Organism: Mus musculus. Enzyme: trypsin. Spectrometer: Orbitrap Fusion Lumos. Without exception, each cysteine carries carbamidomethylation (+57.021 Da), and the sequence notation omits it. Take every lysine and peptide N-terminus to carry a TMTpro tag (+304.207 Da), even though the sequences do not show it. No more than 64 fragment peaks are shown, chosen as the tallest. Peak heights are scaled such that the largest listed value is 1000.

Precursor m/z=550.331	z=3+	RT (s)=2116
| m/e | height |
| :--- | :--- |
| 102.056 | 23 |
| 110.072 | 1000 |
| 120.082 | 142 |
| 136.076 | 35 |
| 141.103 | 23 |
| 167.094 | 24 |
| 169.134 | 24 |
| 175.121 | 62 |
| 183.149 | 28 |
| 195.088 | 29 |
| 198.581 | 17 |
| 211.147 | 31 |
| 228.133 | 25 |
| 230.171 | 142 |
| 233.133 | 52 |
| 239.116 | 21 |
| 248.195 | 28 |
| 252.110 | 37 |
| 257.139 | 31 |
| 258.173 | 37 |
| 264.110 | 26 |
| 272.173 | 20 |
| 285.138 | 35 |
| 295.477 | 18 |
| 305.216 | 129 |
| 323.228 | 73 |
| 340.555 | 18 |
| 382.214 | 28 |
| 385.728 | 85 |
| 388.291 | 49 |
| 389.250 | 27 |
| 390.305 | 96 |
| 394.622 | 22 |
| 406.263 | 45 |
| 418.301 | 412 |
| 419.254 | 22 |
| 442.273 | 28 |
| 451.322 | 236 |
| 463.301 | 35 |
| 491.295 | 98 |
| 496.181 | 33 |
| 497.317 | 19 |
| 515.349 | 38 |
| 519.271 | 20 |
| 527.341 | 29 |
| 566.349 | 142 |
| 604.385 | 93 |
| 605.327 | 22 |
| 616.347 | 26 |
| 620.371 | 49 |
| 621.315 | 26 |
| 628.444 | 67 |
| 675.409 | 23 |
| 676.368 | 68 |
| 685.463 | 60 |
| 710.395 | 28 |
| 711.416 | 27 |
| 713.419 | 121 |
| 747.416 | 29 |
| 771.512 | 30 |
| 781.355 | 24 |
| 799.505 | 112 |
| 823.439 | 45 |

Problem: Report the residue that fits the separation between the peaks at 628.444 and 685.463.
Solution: The step is 57.019; glycine (G) has residue mass 57.021 and matches it.

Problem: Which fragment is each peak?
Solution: 110.072 -> immonium H | 120.082 -> immonium F | 183.149 -> int(PI-CO) | 211.147 -> int(PI) | 252.110 -> int(NH) | 257.139 -> int(HF-CO) | 285.138 -> int(HF) | 305.216 -> whole tag | 390.305 -> a1 | 418.301 -> b1 | 451.322 -> y1 | 515.349 -> b2 | 519.271 -> int(PIGNH) | 566.349 -> y2 | 616.347 -> y8²⁺ | 628.444 -> b3 | 685.463 -> b4 | 713.419 -> y3 | 771.512 -> a5 | 799.505 -> b5

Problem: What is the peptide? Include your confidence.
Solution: LPIGNHFDK (99%)

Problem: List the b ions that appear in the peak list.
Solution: b1, b2, b3, b4 and b5.

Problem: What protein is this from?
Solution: NADH dehydrogenase [ubiquinone] 1 alpha subcomplex assembly factor 4 (Ndufaf4, Q9D1H6), residues 94 to 102.

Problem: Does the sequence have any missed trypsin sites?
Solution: None.